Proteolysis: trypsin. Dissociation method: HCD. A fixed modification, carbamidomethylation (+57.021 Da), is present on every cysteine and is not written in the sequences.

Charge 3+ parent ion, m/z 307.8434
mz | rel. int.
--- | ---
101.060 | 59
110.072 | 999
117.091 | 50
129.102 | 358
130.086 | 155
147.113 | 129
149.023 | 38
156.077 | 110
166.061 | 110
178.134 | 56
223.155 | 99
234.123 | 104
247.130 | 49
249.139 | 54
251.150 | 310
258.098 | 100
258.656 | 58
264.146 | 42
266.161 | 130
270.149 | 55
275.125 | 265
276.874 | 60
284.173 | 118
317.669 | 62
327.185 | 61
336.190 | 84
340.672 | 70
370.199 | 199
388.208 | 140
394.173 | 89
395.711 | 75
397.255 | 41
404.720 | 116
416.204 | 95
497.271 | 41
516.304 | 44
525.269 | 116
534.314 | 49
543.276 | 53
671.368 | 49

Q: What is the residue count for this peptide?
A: 7 residues long.

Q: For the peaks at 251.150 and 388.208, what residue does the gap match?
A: The peaks are 137.058 apart, matching histidine (H) with residue mass 137.059.

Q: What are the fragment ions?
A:
- H immonium, 110.07
- y1-H2O, 129.10
- y1-NH3, 130.09
- y1, 147.11
- a2, 223.16
- internal HH-CO, 247.13
- b2, 251.15
- y2-H2O, 266.16
- y6+++, 270.15
- internal HH, 275.13
- y2, 284.17
- y5++, 336.19
- b3-H2O, 370.20
- b3, 388.21
- y3, 397.26
- y6++, 404.72
- a4, 497.27
- y4-H2O, 516.30
- b4, 525.27
- y4, 534.31
- y5, 671.37

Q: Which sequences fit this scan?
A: LHHHLHK (prob. 99%)